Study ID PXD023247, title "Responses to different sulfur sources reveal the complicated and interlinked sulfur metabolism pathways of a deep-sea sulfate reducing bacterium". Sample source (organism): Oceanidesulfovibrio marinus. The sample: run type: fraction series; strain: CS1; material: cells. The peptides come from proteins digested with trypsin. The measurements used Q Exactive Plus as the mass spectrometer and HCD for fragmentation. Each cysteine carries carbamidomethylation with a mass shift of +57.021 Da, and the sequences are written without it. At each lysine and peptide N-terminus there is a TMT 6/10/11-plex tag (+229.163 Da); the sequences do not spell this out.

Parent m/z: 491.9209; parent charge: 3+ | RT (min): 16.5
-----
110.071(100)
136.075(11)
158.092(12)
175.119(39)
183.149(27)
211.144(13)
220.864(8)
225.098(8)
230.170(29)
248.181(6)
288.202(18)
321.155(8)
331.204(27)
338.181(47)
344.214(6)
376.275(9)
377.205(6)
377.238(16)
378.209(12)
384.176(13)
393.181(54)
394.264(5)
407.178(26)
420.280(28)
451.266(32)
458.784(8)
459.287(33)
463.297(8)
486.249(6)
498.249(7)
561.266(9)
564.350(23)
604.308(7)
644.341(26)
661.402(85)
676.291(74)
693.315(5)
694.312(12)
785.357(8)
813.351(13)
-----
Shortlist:
* NGCDHPILYR - confident, 99%
Elemental formula: C61[13C]4H101N18[15N]O18S
Bond coverage: 8 of 9
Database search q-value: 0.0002
Observed mass: 1472.741 Da
Order taken from the database: G2-C3
Peak assignments:
* 175.12 = y1
* 338.18 = y2
* 451.27 = y3
* 564.35 = y4
* 661.40 = y5
* 331.20 = y5²⁺
* 344.21 = b1
* 561.27 = b3
* 676.29 = b4
* 813.35 = b5
* 407.18 = b5²⁺
* 158.09 = y1-NH3
* 321.16 = y2-NH3
* 785.36 = a5
* 486.25 = precursor-NH3³⁺
* 183.15 = internal PI-CO
* 211.14 = internal PI
* 110.07 = imm H
* 136.08 = imm Y
* 230.17 = cleaved tag